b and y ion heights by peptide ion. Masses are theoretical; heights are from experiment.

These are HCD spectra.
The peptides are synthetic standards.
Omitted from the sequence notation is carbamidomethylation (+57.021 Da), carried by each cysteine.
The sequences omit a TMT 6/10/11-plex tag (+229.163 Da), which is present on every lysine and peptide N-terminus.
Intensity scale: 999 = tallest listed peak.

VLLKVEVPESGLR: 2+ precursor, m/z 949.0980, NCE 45
175.119 370 y1
288.203 20 y2
329.239 999 b1
345.224 60 y3
432.257 380 y4
442.323 779 b2
555.407 300 b3
561.299 20 y5
570.891 200 b6²⁺
620.426 40 b7²⁺
658.352 250 y6
757.420 240 y7
886.463 70 y8
912.665 160 b4
985.531 70 y9
1011.733 50 b5
1140.776 80 b6
1239.844 30 b7
1342.789 40 y10
1455.873 30 y11
1568.957 40 y12

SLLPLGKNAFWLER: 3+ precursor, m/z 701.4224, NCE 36
175.119 749 y1
304.162 90 y2
317.202 310 b1
417.246 60 y3
430.286 579 b2
543.370 809 b3
584.397 100 b7²⁺
603.325 90 y4
640.423 20 b4
641.418 160 b8²⁺
646.869 50 y8²⁺
675.380 150 y9²⁺
676.937 350 b9²⁺
731.922 60 y10²⁺
750.471 589 b10²⁺
753.507 30 b5
780.448 999 y11²⁺
810.529 40 b6
821.430 60 y6
836.990 300 y12²⁺
843.511 280 b11²⁺
893.532 120 y13²⁺
900.053 120 b12²⁺
935.473 110 y7
964.574 400 b13²⁺
1349.753 100 y9
1462.837 30 y10
1559.890 170 y11

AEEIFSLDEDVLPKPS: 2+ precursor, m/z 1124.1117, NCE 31
301.207 50 b1
430.250 90 b2
559.292 180 b3
657.413 999 y4
672.377 210 b4
770.497 150 y5
819.445 150 b5
869.566 100 y6
906.477 80 b6
984.593 30 y7
1019.561 60 b7
1023.064 569 b14²⁺
1071.590 10 b15²⁺
1113.635 80 y8
1134.588 120 b8
1228.662 40 y9
1263.631 30 b9
1341.746 20 y10
1378.658 100 b10
1428.778 30 y11
1477.726 70 b11
1575.847 20 y12
1590.810 90 b12

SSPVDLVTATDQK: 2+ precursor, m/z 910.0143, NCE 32
317.202 245 b1
376.276 204 y1
404.234 479 b2
501.287 10 b3
504.334 907 y2
600.355 153 b4
619.361 133 y3
708.401 20 y11²⁺
715.382 999 b5
720.409 204 y4
751.917 10 y12²⁺
791.446 214 y5
828.466 296 b6
892.494 479 y6
927.535 326 b7
991.562 214 y7
1028.583 112 b8
1099.620 82 b9
1104.646 510 y8
1200.667 41 b10
1219.673 153 y9
1315.694 367 b11
1318.742 20 y10
1415.794 255 y11
1443.753 51 b12
1502.826 102 y12

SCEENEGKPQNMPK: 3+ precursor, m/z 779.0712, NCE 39
317.202 129 b1
376.276 145 y1
473.328 999 y2
477.233 97 b2
604.369 113 y3
606.275 161 b3
650.894 48 y7²⁺
679.405 129 y8²⁺
696.845 419 b8²⁺
718.412 177 y4
735.318 129 b4
745.372 32 b9²⁺
800.948 48 y10²⁺
809.401 129 b10²⁺
846.471 48 y5
849.361 129 b5
865.469 64 y11²⁺
866.422 210 b11²⁺
931.943 129 b12²⁺
943.523 483 y6
978.404 113 b6
1035.425 129 b7
1392.683 64 b8

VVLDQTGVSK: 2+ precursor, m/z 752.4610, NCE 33
329.239 839 b1
376.276 250 y1
428.307 669 b2
463.308 500 y2
541.391 290 b3
562.376 100 y3
619.398 370 y4
656.418 999 b4
720.445 360 y5
784.477 210 b5
848.504 709 y6
885.524 160 b6
942.546 190 b7
963.531 500 y7
1041.614 230 b8
1076.615 470 y8
1128.646 80 b9
1175.683 599 y9

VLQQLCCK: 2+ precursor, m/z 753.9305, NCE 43
329.239 999 b1
376.276 160 y1
442.323 470 b2
536.306 160 y2
570.381 390 b3
696.337 160 y3
698.440 180 b4
809.421 70 y4
811.524 30 b5
937.480 30 y5
1065.538 20 y6
1178.622 10 y7

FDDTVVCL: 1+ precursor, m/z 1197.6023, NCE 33
292.133 50 y2
377.239 170 b1
492.266 360 b2
607.292 979 b3
708.340 799 b4
807.409 999 b5
906.477 619 b6
1066.508 150 b7